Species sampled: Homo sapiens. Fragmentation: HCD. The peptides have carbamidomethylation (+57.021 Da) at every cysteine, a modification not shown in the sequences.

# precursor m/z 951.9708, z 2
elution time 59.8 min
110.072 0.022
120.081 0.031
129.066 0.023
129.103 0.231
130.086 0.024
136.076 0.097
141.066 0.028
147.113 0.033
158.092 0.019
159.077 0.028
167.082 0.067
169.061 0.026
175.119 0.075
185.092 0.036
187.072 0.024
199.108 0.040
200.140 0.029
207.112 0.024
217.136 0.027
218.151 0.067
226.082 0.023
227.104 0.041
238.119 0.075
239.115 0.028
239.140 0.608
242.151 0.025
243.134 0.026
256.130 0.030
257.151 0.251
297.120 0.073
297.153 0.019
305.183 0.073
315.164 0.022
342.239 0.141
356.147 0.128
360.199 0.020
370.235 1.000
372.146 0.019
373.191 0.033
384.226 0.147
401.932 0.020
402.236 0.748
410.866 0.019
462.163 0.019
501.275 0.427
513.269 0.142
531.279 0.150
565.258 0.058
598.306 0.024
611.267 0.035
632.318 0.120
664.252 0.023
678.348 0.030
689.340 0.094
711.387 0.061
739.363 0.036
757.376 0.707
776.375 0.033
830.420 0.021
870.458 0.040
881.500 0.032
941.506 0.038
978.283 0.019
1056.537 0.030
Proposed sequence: (ac)-TLLMMGSADALPEEPSAK [90%]
PTMs: acetylation on the N-terminus
Chemical formula: C81H135N19O29S2
Precursor mass error: +8.2 ppm
Cleavages seen: 14 of 17
Protein: Ubiquitin carboxyl-terminal hydrolase 14 (USP14, P54578)
Position in protein: 68-85
Residues whose order the peaks leave open: T1-L2, A8-D9, P12-E13
Assignments: y1-H2O = 129.103 | y1-NH3 = 130.086 | SA-H2O internal = 141.066 | y1 = 147.113 | SA internal = 159.077 | PS-H2O internal = 167.082 | PS internal = 185.092 | AD internal = 187.072 | PE-CO internal = 199.108 | y2-H2O = 200.140 | y2 = 218.151 | PE internal = 227.104 | PSA-H2O internal = 238.119 | b2-H2O = 239.140 | PSA internal = 256.130 | b2 = 257.151 | y3 = 305.183 | a3 = 342.239 | PEE internal = 356.147 | b3 = 370.235 | y4-H2O = 384.226 | y4 = 402.236 | b4 = 501.275 | y5-H2O = 513.269 | y5 = 531.279 | PEEPSA internal = 611.267 | b5 = 632.318 | b6 = 689.340 | y7-H2O = 739.363 | y7 = 757.376 | b7 = 776.375 | y8 = 870.458 | y9 = 941.506